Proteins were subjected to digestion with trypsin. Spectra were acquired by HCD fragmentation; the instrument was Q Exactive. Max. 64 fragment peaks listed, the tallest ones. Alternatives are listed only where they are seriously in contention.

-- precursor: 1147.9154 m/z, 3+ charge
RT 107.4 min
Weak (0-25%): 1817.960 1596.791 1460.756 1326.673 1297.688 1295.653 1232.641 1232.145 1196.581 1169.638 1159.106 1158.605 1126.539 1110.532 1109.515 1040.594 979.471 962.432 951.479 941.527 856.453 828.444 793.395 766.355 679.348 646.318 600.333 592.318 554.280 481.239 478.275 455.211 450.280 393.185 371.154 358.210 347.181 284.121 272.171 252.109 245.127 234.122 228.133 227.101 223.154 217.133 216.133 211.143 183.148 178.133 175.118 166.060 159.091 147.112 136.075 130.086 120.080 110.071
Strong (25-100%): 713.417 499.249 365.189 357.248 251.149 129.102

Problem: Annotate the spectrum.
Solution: y1 +K 147.112, y3 +PI 357.248, y6 +GGE 600.333, y7 +L 713.417, y8 +D 828.444, y9 +I 941.527, y10 +V 1040.594, y11 +E 1169.638, y12 +Q 1297.688, y13 +Y 1460.756, y16 +PFI 1817.960, y21++ 1158.605, y22++ +F 1232.145, b2 +LH 251.149, b3 +N 365.189, b4 +L 478.275, b5 +N 592.318, b6 +S 679.348, b7 +N 793.395, b8 +W 979.471, b9 +F 1126.539, y1-H2O 129.102, y1-NH3 130.086, b3-H2O 347.181, b9-NH3 1109.515, a2 223.154, a4 450.280, a8 951.479, internal-PI-CO 183.148, internal-PI 211.143, internal-SK 216.133, internal-FP-CO 217.133, internal-PE 227.101, internal-NL 228.133, internal-FP 245.127, internal-HN 252.109, internal-PEG 284.121, internal-PFI 358.210, internal-PEGS 371.154, internal-PEGSK 499.249, imm. H 110.071, imm. F 120.080, imm. Y 136.075, imm. W 159.091, y21++ iso1 1159.106, y22++ iso1 1232.641

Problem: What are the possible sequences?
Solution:
- LHNLNSNWFPEGSKPFIYQEVIDLGGEPIK, probability 99%